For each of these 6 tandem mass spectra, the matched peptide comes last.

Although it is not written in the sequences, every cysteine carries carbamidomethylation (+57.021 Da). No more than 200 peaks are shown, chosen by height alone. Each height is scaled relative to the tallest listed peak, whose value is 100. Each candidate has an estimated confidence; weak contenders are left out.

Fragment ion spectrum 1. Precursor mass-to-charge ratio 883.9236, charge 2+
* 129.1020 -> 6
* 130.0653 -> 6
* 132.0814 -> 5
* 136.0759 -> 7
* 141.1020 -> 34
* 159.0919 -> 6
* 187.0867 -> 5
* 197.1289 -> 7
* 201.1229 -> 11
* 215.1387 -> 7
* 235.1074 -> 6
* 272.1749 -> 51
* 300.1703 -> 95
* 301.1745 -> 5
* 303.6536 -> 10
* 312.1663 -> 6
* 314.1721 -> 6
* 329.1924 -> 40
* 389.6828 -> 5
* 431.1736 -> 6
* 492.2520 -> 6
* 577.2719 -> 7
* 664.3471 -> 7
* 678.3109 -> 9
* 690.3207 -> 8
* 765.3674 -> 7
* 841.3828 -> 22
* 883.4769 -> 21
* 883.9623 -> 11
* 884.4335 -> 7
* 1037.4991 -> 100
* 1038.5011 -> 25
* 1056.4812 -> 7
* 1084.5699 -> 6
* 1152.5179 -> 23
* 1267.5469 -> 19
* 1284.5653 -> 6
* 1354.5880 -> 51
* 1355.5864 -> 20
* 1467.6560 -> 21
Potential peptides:
* WLIEGMAYSLSEDPR, high, 90%
Marked peaks:
* 1037.4991 = y9
* 300.1703 = b2
* 1354.5880 = y12
* 272.1749 = y2
* 1038.5011 = y9 iso1
* 1467.6560 = y13
* 1355.5864 = y12 iso1
* 201.1229 = int. SL
* 136.0759 = immonium Y
* 235.1074 = int. AY
* 159.0919 = immonium W
* 301.1745 = b2 iso1

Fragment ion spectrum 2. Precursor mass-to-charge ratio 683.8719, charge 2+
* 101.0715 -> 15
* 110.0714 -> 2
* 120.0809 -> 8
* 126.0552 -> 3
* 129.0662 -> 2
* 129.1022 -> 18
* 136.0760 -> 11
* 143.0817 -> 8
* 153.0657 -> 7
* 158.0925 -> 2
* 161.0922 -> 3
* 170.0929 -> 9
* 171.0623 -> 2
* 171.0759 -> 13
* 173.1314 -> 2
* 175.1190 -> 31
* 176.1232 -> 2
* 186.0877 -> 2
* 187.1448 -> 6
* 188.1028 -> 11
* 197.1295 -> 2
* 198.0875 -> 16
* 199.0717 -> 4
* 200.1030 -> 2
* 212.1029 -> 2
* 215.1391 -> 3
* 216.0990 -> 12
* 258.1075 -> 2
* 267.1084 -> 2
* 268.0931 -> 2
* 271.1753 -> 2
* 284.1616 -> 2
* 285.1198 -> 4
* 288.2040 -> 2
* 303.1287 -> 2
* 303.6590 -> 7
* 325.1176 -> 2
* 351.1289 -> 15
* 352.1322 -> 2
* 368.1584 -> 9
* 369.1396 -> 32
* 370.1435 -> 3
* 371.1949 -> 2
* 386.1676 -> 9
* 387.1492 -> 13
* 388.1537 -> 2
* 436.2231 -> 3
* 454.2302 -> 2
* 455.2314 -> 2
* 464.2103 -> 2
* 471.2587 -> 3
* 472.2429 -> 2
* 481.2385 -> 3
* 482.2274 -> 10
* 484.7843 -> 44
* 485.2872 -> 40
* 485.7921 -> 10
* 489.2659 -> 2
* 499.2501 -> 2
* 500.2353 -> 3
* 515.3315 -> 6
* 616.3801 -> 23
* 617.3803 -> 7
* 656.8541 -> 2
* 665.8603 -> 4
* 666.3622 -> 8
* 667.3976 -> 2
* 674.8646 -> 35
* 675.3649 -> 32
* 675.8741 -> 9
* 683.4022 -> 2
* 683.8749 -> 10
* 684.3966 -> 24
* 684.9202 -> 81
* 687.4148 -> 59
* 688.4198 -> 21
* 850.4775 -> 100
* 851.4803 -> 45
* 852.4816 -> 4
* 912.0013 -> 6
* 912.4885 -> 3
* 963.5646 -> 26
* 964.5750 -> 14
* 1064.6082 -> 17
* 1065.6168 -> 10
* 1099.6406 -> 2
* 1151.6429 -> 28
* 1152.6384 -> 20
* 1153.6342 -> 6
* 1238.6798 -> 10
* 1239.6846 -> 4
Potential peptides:
* QSSTLYATNLLR, very high, 99%
Marked peaks:
* 850.4775 = y7
* 687.4148 = y6
* 851.4803 = y7 iso1
* 674.8646 = parent-H2O^2
* 675.3649 = parent-H2O^2 iso1
* 175.1190 = y1
* 1151.6429 = y10
* 963.5646 = y8
* 616.3801 = y5
* 688.4198 = y6 iso1
* 1152.6384 = y10 iso1
* 1064.6082 = y9
* 198.0875 = b2-H2O
* 101.0715 = a1
* 964.5750 = y8 iso1
* 387.1492 = b4-NH3
* 216.0990 = b2
* 136.0760 = immonium Y
* 188.1028 = a2
* 683.8749 = parent^2
* 1065.6168 = y9 iso1
* 1238.6798 = y11
* 386.1676 = b4-H2O
* 617.3803 = y5 iso1
* 515.3315 = y4
* 187.1448 = int. TL-CO
* 1153.6342 = y10 iso2
* 199.0717 = b2-NH3
* 285.1198 = b3-H2O
* 852.4816 = y7 iso2
* 1239.6846 = y11 iso1
* 215.1391 = int. TL
* 500.2353 = b5-NH3
* 303.1287 = b3
* 158.0925 = y1-NH3
* 499.2501 = b5-H2O
* 288.2040 = y2
* 176.1232 = y1 iso1
* 197.1295 = int. TL-H2O
* 388.1537 = b4-NH3 iso1
* 271.1753 = y2-NH3

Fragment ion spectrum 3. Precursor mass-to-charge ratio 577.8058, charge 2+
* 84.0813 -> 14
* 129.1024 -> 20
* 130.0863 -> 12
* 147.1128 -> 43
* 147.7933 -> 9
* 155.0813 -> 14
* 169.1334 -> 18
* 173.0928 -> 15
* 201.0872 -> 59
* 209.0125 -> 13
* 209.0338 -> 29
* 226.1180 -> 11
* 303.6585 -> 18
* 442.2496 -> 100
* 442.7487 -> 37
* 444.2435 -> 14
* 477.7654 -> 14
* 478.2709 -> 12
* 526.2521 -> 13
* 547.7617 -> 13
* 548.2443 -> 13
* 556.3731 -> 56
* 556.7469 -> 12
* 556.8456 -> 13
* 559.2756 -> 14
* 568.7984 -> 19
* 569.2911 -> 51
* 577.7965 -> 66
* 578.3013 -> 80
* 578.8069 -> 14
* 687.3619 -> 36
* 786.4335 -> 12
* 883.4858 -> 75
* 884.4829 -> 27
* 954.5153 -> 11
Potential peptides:
* EAAPVKDEPAK, very high, 99%
Marked peaks:
* 442.2496 = y8^2
* 883.4858 = y8
* 201.0872 = b2
* 569.2911 = parent-NH3^2
* 147.1128 = y1
* 442.7487 = y8^2 iso1
* 687.3619 = y6
* 884.4829 = y8 iso1
* 129.1024 = y1-H2O
* 568.7984 = parent-H2O^2
* 173.0928 = a2
* 559.2756 = y5
* 84.0813 = immonium K-NH3
* 444.2435 = y4
* 477.7654 = y9^2
* 786.4335 = y7
* 130.0863 = y1-NH3
* 478.2709 = y9^2 iso1
* 954.5153 = y9

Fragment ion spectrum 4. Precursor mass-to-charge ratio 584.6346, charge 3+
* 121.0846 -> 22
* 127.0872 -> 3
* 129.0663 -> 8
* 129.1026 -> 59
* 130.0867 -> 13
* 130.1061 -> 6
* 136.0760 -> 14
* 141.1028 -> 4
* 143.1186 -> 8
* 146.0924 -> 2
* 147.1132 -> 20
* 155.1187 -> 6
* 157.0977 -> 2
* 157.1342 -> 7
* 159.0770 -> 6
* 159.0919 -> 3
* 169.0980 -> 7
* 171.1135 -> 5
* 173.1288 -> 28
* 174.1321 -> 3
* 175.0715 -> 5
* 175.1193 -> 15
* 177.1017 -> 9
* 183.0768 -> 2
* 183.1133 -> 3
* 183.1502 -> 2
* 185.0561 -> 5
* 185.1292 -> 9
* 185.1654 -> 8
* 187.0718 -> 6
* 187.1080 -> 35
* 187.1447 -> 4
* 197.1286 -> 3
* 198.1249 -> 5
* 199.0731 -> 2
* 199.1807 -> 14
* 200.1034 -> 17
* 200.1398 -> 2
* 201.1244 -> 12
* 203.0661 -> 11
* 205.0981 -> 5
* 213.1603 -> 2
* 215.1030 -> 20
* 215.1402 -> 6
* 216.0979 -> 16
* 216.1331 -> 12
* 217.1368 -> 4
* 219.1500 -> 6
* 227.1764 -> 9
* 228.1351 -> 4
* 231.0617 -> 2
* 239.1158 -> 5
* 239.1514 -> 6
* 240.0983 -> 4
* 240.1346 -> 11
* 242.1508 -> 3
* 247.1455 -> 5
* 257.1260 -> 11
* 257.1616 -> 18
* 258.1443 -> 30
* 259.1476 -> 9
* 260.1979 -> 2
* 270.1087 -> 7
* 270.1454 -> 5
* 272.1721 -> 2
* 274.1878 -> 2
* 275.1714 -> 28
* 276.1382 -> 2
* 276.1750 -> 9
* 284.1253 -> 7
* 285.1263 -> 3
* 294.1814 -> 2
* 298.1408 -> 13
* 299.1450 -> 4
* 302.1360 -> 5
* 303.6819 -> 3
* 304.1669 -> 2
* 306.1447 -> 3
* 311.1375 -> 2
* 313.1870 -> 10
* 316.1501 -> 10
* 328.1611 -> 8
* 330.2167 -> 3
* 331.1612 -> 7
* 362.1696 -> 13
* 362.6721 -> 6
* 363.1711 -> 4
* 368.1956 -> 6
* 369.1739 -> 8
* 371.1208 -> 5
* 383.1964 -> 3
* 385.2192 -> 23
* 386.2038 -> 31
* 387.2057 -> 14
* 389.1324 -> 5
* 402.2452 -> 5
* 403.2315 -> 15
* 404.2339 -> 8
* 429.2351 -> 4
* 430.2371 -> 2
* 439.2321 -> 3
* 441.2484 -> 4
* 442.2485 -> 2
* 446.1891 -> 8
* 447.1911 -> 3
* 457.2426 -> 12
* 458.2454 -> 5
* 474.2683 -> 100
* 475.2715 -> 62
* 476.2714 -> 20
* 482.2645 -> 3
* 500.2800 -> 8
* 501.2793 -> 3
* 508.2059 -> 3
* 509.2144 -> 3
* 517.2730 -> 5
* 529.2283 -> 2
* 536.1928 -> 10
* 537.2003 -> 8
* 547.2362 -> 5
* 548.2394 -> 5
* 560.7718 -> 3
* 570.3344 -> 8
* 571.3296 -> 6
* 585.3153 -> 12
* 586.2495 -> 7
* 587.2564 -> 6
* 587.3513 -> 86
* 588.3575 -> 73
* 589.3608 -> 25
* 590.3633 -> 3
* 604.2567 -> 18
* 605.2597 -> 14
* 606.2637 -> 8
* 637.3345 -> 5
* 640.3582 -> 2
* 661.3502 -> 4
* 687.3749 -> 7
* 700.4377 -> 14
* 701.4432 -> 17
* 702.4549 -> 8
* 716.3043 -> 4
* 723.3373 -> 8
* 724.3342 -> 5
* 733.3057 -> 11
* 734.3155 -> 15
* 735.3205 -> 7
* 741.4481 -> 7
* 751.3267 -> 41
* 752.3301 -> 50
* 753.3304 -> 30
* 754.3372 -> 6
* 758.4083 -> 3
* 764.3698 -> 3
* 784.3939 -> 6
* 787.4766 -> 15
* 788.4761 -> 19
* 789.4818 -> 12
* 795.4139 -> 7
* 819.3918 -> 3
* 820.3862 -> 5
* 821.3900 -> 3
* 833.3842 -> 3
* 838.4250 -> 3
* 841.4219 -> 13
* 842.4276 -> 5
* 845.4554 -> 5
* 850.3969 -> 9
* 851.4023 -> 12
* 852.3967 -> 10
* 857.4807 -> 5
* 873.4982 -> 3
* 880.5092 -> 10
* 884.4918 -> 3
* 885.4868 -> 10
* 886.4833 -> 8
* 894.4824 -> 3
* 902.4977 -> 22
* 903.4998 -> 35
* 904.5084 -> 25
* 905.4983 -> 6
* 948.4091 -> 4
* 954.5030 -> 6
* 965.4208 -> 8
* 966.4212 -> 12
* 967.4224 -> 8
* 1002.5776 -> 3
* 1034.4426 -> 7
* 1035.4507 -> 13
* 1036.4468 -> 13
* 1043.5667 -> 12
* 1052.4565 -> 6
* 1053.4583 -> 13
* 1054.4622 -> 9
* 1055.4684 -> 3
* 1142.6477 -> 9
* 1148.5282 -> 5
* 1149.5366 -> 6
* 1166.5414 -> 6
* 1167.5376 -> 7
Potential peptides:
* SKDDTGFVDSLLAQQK, very high, 99%
Marked peaks:
* 474.2683 = y4
* 587.3513 = y5
* 475.2715 = y4 iso1
* 129.1026 = y1-H2O
* 751.3267 = b7
* 386.2038 = y3-NH3
* 258.1443 = y2-NH3
* 275.1714 = y2
* 385.2192 = y3-H2O
* 902.4977 = y8
* 147.1132 = y1
* 476.2714 = y4 iso2
* 604.2567 = b6
* 257.1616 = y2-H2O
* 403.2315 = y3
* 787.4766 = y7
* 700.4377 = y6
* 387.2057 = y3-NH3 iso1
* 605.2597 = b6 iso1
* 362.1696 = int. FVD
* 298.1408 = int. DSL-H2O
* 130.0867 = y1-NH3
* 216.1331 = b2
* 457.2426 = y4-NH3
* 313.1870 = int. LAQ
* 316.1501 = int. DSL
* 276.1750 = y2 iso1
* 259.1476 = y2-NH3 iso1
* 850.3969 = b8
* 446.1891 = b4
* 404.2339 = y3 iso1
* 328.1611 = int. AQQ
* 723.3373 = a7
* 606.2637 = b6 iso2
* 965.4208 = b9
* 284.1253 = int. VDS-H2O
* 586.2495 = b6-H2O
* 1034.4426 = b10-H2O
* 331.1612 = b3
* 130.1061 = y1-H2O iso1
* 1052.4565 = b10
* 587.2564 = b6-H2O iso1
* 302.1360 = int. VDS
* 724.3342 = a7 iso1
* 547.2362 = b5
* 458.2454 = y4-NH3 iso1
* 198.1249 = b2-H2O
* 389.1324 = int. DDTG
* 217.1368 = b2 iso1
* 429.2351 = int. DSLL
* 441.2484 = int. LAQQ
* 299.1450 = int. DSL-H2O iso1
* 363.1711 = int. FVD iso1
* 306.1447 = int. TGF
* 884.4918 = y8-H2O
* 285.1263 = int. VDS-H2O iso1
* 447.1911 = b4 iso1
* 529.2283 = b5-H2O
* 430.2371 = int. DSLL iso1
* 294.1814 = y5^2
* 442.2485 = int. LAQQ iso1
* 304.1669 = int. GFV

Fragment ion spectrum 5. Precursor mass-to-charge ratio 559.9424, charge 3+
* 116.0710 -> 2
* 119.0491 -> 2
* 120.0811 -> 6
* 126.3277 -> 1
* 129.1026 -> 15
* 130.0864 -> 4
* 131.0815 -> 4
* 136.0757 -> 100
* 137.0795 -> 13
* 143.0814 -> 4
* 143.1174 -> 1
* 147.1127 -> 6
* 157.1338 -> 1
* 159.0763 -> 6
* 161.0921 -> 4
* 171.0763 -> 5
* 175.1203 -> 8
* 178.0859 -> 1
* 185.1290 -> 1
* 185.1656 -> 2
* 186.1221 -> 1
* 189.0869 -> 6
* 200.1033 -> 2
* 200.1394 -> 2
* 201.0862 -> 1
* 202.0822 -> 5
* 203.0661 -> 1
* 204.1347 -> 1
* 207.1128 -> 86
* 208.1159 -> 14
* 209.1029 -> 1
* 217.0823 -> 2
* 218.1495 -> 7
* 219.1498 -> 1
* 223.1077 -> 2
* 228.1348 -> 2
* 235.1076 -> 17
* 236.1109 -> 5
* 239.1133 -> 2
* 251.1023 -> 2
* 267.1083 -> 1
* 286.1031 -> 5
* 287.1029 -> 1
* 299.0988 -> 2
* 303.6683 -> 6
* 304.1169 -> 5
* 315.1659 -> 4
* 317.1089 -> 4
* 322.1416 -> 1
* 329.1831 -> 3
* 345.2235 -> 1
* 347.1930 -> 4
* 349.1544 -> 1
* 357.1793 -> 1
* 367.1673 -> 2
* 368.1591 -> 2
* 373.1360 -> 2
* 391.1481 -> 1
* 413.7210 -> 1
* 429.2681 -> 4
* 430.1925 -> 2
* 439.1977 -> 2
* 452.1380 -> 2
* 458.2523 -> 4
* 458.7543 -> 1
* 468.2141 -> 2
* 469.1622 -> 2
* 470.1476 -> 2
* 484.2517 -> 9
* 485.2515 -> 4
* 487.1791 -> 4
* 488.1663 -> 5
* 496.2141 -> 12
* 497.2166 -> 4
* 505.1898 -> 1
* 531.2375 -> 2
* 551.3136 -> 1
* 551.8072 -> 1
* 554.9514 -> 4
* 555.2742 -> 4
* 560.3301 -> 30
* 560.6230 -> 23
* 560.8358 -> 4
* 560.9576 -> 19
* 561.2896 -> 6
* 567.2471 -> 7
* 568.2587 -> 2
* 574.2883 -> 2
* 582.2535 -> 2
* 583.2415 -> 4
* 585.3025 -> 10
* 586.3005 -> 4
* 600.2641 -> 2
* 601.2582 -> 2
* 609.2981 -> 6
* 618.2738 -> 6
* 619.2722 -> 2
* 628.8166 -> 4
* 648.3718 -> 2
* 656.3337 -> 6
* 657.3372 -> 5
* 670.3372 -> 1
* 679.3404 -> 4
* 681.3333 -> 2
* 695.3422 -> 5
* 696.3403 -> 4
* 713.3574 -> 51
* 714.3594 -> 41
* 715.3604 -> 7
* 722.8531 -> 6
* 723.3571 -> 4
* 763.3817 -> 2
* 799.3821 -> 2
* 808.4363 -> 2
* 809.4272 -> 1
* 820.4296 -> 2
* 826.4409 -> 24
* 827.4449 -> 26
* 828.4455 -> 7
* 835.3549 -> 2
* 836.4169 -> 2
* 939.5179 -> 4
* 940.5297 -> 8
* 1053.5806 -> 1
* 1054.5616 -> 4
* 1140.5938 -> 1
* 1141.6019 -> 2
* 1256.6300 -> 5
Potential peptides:
* AYSTDSNLLGATHEAK, very high, 99%
Marked peaks:
* 136.0757 = immonium Y
* 207.1128 = a2
* 713.3574 = y7
* 714.3594 = y7 iso1
* 826.4409 = y8
* 235.1076 = b2
* 129.1026 = y1-H2O
* 208.1159 = a2 iso1
* 137.0795 = immonium Y iso1
* 585.3025 = y5
* 484.2517 = y4
* 715.3604 = y7 iso2
* 218.1495 = y2
* 189.0869 = int. ST
* 147.1127 = y1
* 656.3337 = y6
* 171.0763 = int. ST-H2O
* 695.3422 = y7-H2O
* 202.0822 = int. SN
* 236.1109 = b2 iso1
* 485.2515 = y4 iso1
* 586.3005 = y5 iso1
* 347.1930 = y3
* 939.5179 = y9
* 161.0921 = int. ST-CO
* 315.1659 = int. SNL
* 130.0864 = y1-NH3
* 317.1089 = int. DSN
* 696.3403 = y7-H2O iso1
* 329.1831 = y3-H2O
* 200.1394 = y2-H2O
* 217.0823 = int. TD
* 430.1925 = int. DSNL
* 1141.6019 = y11 iso1
* 251.1023 = int. YS
* 223.1077 = int. YS-CO
* 228.1348 = int. NL
* 239.1133 = int. TH
* 835.3549 = b8-NH3
* 299.0988 = int. DSN-H2O
* 808.4363 = y8-H2O
* 368.1591 = int. THE
* 1140.5938 = y11
* 267.1083 = int. HE
* 670.3372 = y13-NH3^2
* 357.1793 = y7^2
* 1053.5806 = y10
* 809.4272 = y8-NH3
* 413.7210 = y8^2
* 203.0661 = int. DS
* 322.1416 = b3
* 391.1481 = int. STDS
* 201.0862 = int. EA

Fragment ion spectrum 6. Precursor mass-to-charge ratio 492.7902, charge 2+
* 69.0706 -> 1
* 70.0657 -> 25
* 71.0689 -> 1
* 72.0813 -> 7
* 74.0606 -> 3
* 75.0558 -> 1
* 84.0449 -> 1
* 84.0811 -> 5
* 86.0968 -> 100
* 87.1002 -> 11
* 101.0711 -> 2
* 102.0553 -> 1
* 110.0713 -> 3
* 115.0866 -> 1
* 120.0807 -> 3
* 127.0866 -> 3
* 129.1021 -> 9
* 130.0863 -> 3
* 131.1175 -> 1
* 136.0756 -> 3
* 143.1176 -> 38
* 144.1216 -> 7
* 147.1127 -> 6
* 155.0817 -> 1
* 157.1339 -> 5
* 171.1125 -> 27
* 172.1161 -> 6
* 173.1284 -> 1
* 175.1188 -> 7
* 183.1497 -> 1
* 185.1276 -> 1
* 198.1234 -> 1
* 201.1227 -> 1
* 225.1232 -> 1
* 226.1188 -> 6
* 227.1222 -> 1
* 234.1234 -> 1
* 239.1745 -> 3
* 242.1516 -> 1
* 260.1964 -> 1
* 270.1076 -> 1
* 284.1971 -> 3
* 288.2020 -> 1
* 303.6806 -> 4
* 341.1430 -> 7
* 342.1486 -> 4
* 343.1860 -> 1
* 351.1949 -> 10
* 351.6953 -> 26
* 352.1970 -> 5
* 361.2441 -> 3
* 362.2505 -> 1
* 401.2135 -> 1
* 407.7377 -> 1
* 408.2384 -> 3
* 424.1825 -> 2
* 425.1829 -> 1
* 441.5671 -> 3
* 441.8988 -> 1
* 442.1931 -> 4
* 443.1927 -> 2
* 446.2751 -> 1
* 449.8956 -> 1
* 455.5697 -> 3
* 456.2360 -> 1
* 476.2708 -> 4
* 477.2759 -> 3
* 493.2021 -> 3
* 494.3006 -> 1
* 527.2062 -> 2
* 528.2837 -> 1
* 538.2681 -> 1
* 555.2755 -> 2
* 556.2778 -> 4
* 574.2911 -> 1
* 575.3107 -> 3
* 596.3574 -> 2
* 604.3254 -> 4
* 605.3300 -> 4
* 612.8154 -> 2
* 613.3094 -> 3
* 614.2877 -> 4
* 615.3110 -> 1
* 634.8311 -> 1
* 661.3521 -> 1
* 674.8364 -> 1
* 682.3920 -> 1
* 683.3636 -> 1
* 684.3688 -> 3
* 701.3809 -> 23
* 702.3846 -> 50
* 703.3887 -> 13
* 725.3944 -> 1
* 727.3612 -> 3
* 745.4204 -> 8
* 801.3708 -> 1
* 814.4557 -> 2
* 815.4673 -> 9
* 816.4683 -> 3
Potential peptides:
* GILPQDTLK, very high, 99%
Marked peaks:
* 86.0968 = immonium L/I
* 143.1176 = a2
* 171.1125 = b2
* 70.0657 = immonium P
* 701.3809 = y6
* 87.1002 = immonium L/I iso1
* 351.1949 = y6^2
* 129.1021 = y1-H2O
* 144.1216 = a2 iso1
* 341.1430 = int. PQD
* 172.1161 = b2 iso1
* 226.1188 = int. PQ
* 147.1127 = y1
* 84.0811 = immonium K-NH3
* 476.2708 = y4
* 442.1931 = int. PQDT
* 604.3254 = y5
* 361.2441 = y3
* 284.1971 = b3
* 74.0606 = immonium T
* 130.0863 = y1-NH3
* 555.2755 = int. PQDTL
* 443.1927 = int. PQDT iso1
* 101.0711 = immonium Q
* 227.1222 = int. PQ iso1
* 260.1964 = y2
* 198.1234 = int. PQ-CO
* 84.0449 = immonium Q-NH3
* 362.2505 = y3 iso1
* 71.0689 = immonium P iso1
* 407.7377 = y7^2

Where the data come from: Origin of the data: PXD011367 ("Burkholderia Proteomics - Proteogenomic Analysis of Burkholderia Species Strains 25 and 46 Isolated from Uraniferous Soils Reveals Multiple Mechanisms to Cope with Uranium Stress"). Sample: Burkholderia sp. H5.7(2011). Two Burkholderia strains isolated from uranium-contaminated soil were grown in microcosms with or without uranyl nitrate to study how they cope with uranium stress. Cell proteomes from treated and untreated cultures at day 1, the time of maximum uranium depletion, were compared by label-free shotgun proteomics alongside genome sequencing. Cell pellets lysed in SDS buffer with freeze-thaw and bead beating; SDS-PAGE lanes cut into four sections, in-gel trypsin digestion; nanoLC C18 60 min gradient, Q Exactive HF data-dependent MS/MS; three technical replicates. The sample: strain: SRS-46; genome: SAMN08567954; material: cells; treatment: uranyl nitrate; dose: 1000 µM uranium; time: 1 day; medium: 4 M medium with 0.04% yeast extract. Digestion of the proteins employed trypsin.